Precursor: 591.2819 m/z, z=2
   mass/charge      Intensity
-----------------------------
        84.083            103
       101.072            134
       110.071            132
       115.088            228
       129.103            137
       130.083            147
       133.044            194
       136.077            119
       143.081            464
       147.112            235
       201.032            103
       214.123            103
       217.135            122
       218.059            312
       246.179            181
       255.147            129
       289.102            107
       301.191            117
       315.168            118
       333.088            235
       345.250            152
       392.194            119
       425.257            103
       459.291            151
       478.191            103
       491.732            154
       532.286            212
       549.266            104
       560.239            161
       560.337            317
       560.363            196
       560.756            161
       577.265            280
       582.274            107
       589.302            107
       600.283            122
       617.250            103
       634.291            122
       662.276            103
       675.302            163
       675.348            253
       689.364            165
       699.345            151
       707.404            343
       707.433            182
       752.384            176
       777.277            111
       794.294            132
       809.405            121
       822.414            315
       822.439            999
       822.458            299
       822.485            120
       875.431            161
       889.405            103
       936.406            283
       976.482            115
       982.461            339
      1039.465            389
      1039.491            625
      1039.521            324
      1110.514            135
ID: AAGC[+57.0215]DFTNVVK (99%)
Formula: C50H80N14O17S
Theoretical neutral mass: 1180.5547 Da
Error: -4.6 ppm
Share of listed intensity explained: 41%
Organism: Homo sapiens
Residues the ladder does not order: none
Explained peaks:
- a2, 115.088
- y1-H2O, 129.103
- y1-NH3, 130.083
- b2, 143.081
- y1, 147.112
- y2, 246.179
- y3, 345.250
- y4, 459.291
- internal-DFTN, 478.191
- y8++, 491.732
- y5, 560.337
- prec-H2O++, 582.274
- y6, 707.404
- y7, 822.439
- b9, 936.406
- y8, 982.461
- y9, 1039.491
- y10, 1110.514

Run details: The analysed material came from Homo sapiens. The sample: material: induced pluripotent stem cells; strain: 32R1-P32. Peptides were generated by digestion with trypsin. MS used: TripleTOF 5600.